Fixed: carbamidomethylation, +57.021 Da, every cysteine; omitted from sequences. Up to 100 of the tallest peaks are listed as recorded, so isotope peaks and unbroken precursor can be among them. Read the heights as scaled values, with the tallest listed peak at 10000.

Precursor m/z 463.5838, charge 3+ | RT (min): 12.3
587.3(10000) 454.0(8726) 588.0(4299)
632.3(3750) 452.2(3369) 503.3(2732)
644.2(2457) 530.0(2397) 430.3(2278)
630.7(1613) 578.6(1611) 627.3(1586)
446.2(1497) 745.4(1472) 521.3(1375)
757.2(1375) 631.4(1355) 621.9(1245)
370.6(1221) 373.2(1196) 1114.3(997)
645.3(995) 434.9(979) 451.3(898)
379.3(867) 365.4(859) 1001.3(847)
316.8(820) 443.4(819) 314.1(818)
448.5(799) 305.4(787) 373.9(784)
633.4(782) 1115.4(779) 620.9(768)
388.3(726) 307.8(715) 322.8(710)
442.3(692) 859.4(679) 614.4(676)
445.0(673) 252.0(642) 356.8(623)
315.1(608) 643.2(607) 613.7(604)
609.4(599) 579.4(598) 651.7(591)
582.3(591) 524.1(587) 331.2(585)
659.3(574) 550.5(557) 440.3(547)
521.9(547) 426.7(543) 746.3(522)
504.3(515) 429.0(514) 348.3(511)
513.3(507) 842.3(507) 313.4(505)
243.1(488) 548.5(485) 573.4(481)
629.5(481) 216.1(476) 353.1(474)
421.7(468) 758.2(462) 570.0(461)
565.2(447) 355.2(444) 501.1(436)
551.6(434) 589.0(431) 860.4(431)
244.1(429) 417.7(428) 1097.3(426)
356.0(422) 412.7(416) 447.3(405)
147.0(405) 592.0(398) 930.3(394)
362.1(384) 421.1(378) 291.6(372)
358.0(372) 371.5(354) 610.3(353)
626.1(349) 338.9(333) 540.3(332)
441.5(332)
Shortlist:
- SKDQANLEDIKK | 0.99
Mods: none
Formula: C58H101N17O22
Calculated monoisotopic mass: 1387.7307 Da
Intensity explained: 42%
Backbone bonds with an ion: 10 of 11
From protein: Non-specific serine/threonine protein kinase (Amuc_1769, B2UMN1)
Position in protein: 791-802
Organism: Akkermansia muciniphila
Peak labels: y1 147.0 | y3 388.3 | y4 503.3 | y5 632.3 | y5^2 316.8 | y6 745.4 | y6^2 373.2 | y7 859.4 | y7^2 430.3 | y8 930.3 | y10^2 587.3 | b2 216.1 | b3 331.2 | b6 644.2 | b7 757.2 | b7^2 379.3 | b9 1001.3 | b10 1114.3 | b11^2 621.9 | b8-H2O^2 or y11^3 434.9 | y9-NH3^2 or y9-H2O^2 521.3 | y9^2 or b5 530.0 | y4 13C 504.3 | y5 13C 633.4 | b6 13C 645.3 | y6 13C 746.3 | b7 13C 758.2 | y7 13C 860.4 | b10 13C 1115.4

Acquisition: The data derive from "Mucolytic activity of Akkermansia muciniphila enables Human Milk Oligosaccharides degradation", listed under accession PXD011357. Organism(s): Akkermansia muciniphila ATCC BAA-835. Recorded for this sample: strain: Muc T (ATCC BAA-835); material: cells; genotype: wild type; medium: basal medium with 0.5% purified mucin; time: 15 h. Digest: trypsin. Spectra were acquired by CID fragmentation; the instrument was LTQ Orbitrap. MS2 resolution: low (0.5 m/z tolerance).